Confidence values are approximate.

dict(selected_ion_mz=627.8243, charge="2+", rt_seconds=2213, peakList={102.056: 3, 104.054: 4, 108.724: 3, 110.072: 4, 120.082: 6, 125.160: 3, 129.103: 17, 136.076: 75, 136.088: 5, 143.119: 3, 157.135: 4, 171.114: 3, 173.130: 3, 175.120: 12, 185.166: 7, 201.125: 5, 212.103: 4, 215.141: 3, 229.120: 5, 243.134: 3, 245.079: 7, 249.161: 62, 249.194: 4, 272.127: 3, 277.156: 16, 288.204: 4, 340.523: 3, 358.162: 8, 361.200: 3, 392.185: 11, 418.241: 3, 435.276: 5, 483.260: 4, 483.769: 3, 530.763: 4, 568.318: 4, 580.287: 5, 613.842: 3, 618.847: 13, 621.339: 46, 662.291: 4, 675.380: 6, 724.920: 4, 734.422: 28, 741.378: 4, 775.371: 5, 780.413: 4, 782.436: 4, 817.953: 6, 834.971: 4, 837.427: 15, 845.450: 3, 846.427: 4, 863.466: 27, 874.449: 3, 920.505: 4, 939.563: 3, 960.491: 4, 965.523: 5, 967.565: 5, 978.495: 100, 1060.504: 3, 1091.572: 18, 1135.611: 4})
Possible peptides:
* YLDELGEFLR: 99%
Mods: none
Formula: C58H87N13O18
Precursor error: +3.9 ppm
Matched intensity: 70%
Measured neutral mass: 1253.634 Da
Residues whose order the peaks leave open: G6-E7
Interpreted peaks: 102.056 immonium E, 120.082 immonium F, 136.076 immonium Y, 143.119 int. LG-CO, 171.114 int. LG, 175.120 y1, 201.125 int. LD-CO, 215.141 int. EL-CO, 229.120 int. LD, 243.134 int. EL, 245.079 int. DE, 249.161 a2, 277.156 b2, 288.204 y2, 358.162 int. LDE, 392.185 b3, 435.276 y3, 621.339 y5, 734.422 y6, 845.450 y7-H2O, 863.466 y7, 960.491 y8-H2O, 978.495 y8, 1091.572 y9
Looks chimeric with: M(+15.99)QEKEIVADVLTGLKGSLGNYAR/4 at m/z 627.84, with 580.287 y5, 775.371 b6, 837.427 y8, 965.523 y9, 1060.504 b9

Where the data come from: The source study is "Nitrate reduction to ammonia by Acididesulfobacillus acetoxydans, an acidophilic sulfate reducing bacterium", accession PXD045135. Source species: Acididesulfobacillus acetoxydans. Digestion of the proteins employed trypsin. How were the spectra acquired? On Orbitrap Exploris 480, using HCD.